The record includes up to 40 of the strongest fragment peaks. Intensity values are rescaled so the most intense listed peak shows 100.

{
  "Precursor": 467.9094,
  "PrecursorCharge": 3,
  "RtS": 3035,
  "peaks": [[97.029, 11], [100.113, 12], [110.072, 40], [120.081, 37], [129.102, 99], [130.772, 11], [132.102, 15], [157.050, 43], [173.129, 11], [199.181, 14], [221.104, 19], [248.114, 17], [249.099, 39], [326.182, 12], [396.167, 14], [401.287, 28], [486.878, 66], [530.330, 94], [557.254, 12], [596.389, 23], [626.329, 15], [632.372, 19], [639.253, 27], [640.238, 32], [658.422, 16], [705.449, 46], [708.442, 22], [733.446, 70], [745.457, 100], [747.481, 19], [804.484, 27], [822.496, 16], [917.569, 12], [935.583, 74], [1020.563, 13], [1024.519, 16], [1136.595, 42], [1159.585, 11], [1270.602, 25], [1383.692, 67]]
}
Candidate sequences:
1. QHFEDSKELRL (99%)
Chemical formula: C61H96N18O20
Calculated monoisotopic mass: 1400.7048 Da
Precursor error: +1.1 ppm
Cleavages seen: 6 of 10
Explained peaks: 110.07 [immonium H], 120.08 [immonium F], 132.10 [y(1)], 248.11 [b(2)-H2O], 249.10 [b(2)-NH3], 396.17 [b(3)-NH3], 401.29 [y(3)], 530.33 [y(4)], 639.25 [b(5)-H2O], 640.24 [b(5)-NH3], 658.42 [y(5)], 745.46 [y(6)], 1136.60 [y(9)]

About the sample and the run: This sample is of Homo sapiens origin. Peptides analyzed as is, no protease digest. The instrument used was orbitrap.